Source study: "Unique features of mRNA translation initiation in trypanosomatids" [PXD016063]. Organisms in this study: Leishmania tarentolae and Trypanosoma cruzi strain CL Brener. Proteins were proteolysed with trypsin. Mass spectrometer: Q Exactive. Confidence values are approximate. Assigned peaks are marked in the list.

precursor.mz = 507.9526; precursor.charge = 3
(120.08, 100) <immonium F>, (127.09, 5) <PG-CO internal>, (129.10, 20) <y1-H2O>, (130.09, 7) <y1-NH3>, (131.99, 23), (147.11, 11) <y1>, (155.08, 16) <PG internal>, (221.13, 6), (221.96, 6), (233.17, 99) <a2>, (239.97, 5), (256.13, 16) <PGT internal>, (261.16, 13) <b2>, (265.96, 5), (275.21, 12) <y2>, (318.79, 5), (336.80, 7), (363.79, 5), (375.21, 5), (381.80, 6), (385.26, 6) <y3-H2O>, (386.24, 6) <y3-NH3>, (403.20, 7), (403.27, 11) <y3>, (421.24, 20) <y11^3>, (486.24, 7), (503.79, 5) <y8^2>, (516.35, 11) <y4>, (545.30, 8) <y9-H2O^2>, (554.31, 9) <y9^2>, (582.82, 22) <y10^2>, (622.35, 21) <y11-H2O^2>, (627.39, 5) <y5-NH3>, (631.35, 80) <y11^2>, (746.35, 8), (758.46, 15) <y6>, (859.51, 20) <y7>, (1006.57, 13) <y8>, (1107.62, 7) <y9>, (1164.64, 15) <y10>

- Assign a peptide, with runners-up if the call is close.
  FIPGTFTNQIQKK [very strong]